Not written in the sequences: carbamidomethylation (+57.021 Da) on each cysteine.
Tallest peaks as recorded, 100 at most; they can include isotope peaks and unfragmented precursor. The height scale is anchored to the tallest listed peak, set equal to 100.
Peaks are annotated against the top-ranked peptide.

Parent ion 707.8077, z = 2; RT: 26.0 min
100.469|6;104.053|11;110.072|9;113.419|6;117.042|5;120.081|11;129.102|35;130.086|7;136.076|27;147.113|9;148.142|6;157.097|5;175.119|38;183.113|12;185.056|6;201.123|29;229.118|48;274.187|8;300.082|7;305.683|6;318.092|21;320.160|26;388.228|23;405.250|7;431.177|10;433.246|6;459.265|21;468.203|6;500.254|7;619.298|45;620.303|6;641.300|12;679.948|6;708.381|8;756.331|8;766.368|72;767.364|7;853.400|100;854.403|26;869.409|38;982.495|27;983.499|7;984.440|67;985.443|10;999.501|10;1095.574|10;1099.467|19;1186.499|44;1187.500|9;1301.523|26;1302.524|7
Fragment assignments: y1 175.12, y2 274.19, y3 388.23, y4 459.27, y5 619.30, y6 766.37, y7 853.40, y8 984.44, y9 1099.47, y10 1186.50, y11 1301.52, b2 229.12, b4 431.18, a2 201.12, internal DSD-H2O 300.08, internal DSD 318.09, imm(M) 104.05, imm(F) 120.08, y5 isotope 620.30, y7 isotope 854.40, y8 isotope 985.44, y10 isotope 1187.50, y11 isotope 1302.52
Peptide call: LDSDMSFCANVR (0.99)
Modified residues: only the fixed ones
Theoretical neutral mass: 1413.6017 Da
Explained intensity: 67%
Cleavages seen: 11 of 11
Precursor neutral mass: 1413.601 Da
Order not fixed by the main ion series: none

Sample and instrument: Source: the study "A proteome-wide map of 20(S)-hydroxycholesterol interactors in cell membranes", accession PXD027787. Source organism: Mus musculus. Recorded for this sample: strain: NIH3T3; material: cell lysate; extract: biotinylated 20(S)-hydroxycholesterol probe pulldown. Proteins were subjected to digestion with trypsin. Fragmentation technique: HCD.